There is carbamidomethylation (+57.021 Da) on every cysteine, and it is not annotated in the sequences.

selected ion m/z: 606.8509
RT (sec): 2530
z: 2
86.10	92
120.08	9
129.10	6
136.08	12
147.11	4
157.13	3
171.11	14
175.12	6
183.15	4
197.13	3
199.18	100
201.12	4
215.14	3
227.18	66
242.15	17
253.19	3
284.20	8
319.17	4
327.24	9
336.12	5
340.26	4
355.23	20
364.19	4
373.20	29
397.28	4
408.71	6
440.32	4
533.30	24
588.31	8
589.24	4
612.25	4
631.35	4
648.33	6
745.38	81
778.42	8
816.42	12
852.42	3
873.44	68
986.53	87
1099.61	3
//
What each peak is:
- y1, 175.12
- y6, 745.38
- y6++, 373.20
- y7, 873.44
- y8, 986.53
- y9, 1099.61
- b2, 227.18
- b3, 340.26
- y6-H2O++, 364.19
- a2, 199.18
- internal IQ, 242.15
- internal LIQ, 355.23
- imm(L/I), 86.10
Top hit: LLIQEDQVVR (99%)
Modifications: none
Chemical formula: C53H93N15O17
Theoretical neutral mass: 1211.6874 Da
Error: -0.1 ppm
Bond coverage: 5 of 9
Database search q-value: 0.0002
Protein: Putative biopolymer transport protein ExbB-like 1 (sll0477, Q55834)
Protein positions: 67-76
Taxon: Synechocystis sp.
Observed mass: 1211.687 Da

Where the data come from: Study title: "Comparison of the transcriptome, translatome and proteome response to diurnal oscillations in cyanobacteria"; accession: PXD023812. The origin of the sample is Synechocystis sp. PCC 6803 substr. GT-I. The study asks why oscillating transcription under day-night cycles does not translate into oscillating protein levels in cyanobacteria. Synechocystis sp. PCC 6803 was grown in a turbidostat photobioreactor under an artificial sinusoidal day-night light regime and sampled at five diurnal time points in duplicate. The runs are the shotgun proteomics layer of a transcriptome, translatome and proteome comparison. The sample: strain: PCC 6803 substrain GT-I; material: cells; medium: BG-11; setting: turbidostat photobioreactor, artificial day-night light regime, 7% CO2. Proteolytic enzyme: trypsin. MS2 spectra: HCD, acquired on Q Exactive HF.